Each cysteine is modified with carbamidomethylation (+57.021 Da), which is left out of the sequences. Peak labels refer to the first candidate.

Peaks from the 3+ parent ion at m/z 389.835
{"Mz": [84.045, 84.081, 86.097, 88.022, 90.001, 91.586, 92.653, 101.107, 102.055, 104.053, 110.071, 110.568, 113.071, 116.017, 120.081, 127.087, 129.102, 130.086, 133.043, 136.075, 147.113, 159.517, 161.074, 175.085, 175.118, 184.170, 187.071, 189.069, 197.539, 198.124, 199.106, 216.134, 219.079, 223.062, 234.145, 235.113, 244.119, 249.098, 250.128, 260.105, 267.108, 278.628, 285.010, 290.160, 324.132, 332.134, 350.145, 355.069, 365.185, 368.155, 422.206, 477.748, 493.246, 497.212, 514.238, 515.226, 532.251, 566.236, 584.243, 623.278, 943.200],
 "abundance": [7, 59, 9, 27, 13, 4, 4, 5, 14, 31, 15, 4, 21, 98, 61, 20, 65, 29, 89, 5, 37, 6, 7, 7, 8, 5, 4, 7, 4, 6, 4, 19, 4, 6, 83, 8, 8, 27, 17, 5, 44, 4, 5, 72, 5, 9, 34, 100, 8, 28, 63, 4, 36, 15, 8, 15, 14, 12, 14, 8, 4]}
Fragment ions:
147.113: y1 +K
234.145: y2 +S
365.185: y3 +M
422.206: y4 +G
493.246: y5 +A
267.108: b2 +EH
368.155: b3 +T
515.226: b4 +F
129.102: y1-18
130.086: y1-17
216.134: y2-18
249.098: b2-18
350.145: b3-18
497.212: b4-18
102.055: a1
161.074: internal-GM-28
189.069: internal-GM
219.079: internal-MS
260.105: internal-AGM
84.045: immonium E-18
84.081: immonium K-17
101.107: immonium K
104.053: immonium M
110.071: immonium H
120.081: immonium F
133.043: immonium C(cam)
Candidate peptides:
1) EHTFCAGMSK (prob. 99%)
PTMs: only the fixed ones
Theoretical neutral mass: 1166.4849 Da
Bonds covered: 8 of 9
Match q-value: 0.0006
Source protein: Haptoglobin (HP, P00738)
Protein positions: 336-345
Precursor neutral mass: 1166.483 Da
Residues whose order the peaks leave open: E1-H2

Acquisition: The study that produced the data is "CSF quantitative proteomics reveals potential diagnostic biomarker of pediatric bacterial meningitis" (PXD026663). The sample material stems from Homo sapiens. Conditions of this sample: material: cerebrospinal fluid. The sample was digested using trypsin. The data come from Q Exactive. Multiply charged fragments may be listed at their singly charged m/z, since the data were charge-deconvoluted.